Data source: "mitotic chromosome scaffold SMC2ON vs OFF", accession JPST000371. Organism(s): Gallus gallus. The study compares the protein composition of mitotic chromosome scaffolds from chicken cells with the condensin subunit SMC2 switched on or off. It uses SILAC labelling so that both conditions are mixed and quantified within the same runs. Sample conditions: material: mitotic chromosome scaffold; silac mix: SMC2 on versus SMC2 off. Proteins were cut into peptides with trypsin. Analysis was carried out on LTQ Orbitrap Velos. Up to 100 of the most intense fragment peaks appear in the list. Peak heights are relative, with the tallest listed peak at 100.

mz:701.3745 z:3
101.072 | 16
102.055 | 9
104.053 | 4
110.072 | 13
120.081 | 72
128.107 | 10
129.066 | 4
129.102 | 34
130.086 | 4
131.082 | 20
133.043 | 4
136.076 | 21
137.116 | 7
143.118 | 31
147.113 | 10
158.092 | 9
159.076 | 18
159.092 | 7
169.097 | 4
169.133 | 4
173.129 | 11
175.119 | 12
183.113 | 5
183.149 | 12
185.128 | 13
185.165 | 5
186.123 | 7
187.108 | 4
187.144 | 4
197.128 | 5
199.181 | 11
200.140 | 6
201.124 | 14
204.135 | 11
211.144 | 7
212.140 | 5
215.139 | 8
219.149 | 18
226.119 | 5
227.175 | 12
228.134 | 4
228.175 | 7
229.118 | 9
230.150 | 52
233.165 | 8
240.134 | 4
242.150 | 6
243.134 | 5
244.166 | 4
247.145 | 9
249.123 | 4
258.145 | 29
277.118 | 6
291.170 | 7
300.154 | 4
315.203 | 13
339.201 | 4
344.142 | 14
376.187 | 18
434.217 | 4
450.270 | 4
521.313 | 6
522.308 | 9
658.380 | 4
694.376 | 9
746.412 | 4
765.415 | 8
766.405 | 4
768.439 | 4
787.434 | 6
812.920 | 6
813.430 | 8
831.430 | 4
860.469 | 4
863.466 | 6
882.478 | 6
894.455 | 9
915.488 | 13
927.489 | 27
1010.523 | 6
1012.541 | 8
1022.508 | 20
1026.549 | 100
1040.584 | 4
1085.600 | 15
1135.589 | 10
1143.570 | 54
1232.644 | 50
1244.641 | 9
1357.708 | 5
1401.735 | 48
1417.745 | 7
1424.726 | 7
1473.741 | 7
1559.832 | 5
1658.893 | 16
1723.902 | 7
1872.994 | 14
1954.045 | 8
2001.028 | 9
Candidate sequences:
1. TGADVVM[Oxidation]EEVKEVATVLPAK | 90%
Error: +1.9 ppm
Share of listed intensity explained: 15%
Bonds covered: 7 of 19
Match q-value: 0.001
Neutral mass: 2101.102 Da
Order taken from the database: D4-V5, M7-L17, P18-A19
Annotation: 102.055 -> immonium E | 104.053 -> immonium M | 129.102 -> y(1)-H2O | 130.086 -> y(1)-NH3 | 131.082 -> a(2) | 147.113 -> y(1) | 159.076 -> b(2) | 200.140 -> y(2)-H2O | 201.124 -> y(2)-NH3 | 315.203 -> y(3) | 894.455 -> b(17)++ | 1559.832 -> y(14) | 1658.893 -> y(15) | 1723.902 -> b(17)-CH4SO | 1872.994 -> y(17) | 2001.028 -> y(19)